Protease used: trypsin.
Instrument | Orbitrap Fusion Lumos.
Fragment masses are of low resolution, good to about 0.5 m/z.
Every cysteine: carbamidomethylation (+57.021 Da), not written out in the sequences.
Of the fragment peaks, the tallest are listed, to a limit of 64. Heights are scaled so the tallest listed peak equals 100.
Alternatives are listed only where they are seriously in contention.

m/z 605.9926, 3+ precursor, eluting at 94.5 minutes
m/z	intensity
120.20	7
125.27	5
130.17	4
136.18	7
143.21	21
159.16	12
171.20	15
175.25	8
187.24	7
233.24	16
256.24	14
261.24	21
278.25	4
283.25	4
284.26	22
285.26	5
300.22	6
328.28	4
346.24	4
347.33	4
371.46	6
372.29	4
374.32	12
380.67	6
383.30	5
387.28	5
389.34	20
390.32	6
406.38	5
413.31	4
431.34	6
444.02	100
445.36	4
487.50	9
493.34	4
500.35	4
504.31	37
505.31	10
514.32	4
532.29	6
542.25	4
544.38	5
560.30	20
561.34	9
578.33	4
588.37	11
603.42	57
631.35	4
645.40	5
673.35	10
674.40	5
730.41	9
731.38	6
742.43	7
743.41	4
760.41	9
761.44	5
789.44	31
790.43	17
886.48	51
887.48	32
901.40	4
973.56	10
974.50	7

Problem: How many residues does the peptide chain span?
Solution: 16 residues in total.

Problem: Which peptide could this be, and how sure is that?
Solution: VAPYLGELSPWVDTLR
P(correct): 99%
Close rivals: nothing close

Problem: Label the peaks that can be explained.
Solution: y1+ +R (175.25), y3+ +TL (389.34), y4+ +D (504.31), y5+ +V (603.42), y6+ +W (789.44), y7+ +P (886.48), y7++ (444.02), y8+ +S (973.56), y8++ (487.50), b2+ +VA (171.20), b4+ +PY (431.34), b5+ +L (544.38), b7+ +GE (730.41), b10++ +LSP (514.32), a2+ (143.21), immonium Y (136.18), immonium W (159.16), y3+ isotope (390.32), y4+ isotope (505.31), b7+ isotope (731.38), y6+ isotope (790.43), y7+ isotope (887.48), y8+ isotope (974.50)

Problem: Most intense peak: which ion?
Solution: m/z 444.02 is identified as y7++, representing the last 7 residues (PWVDTLR), charge 2+.

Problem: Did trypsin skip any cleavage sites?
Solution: No missed cleavages.

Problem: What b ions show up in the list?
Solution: b2, b4, b5, b7 and b10.

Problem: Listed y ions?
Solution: y1, y3, y4, y5, y6, y7 and y8.